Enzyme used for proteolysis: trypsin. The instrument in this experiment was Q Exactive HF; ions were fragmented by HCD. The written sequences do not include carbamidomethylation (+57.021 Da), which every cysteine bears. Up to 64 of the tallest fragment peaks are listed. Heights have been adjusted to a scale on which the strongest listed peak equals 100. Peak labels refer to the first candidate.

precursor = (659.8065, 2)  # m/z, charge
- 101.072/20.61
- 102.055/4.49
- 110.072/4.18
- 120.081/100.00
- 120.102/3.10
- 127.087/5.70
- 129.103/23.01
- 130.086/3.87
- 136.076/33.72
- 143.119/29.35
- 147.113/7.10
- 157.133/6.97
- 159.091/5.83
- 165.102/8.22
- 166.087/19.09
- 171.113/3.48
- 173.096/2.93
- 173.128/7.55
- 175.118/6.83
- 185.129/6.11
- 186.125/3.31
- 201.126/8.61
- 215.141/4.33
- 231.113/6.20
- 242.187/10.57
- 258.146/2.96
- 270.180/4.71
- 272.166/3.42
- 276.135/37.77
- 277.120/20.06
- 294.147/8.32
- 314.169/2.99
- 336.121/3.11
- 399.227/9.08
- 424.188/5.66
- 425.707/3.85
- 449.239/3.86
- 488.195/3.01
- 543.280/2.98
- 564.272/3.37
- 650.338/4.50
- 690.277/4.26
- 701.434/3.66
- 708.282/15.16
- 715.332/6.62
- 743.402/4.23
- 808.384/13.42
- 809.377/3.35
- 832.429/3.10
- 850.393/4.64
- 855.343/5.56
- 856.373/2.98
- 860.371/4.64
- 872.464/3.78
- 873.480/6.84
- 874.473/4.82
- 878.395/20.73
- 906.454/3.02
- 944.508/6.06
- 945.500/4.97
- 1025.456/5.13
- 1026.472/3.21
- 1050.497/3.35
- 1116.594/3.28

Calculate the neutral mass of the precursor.
Result 1317.598 Da; calc: (m/z − 1.00728) × 2.

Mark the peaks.
166.09  y1
294.15  y2
171.11  b2
543.28  b5
715.33  b7
878.40  b8
1025.46  b9
276.14  y2-H2O
277.12  y2-NH3
424.19  y3-NH3
143.12  a2
850.39  a8
242.19  int(IK)
336.12  int(DGY)
101.07  imm Q
102.06  imm E
120.08  imm F
136.08  imm Y

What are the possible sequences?
1. GIKDEDGYFQF (0.99)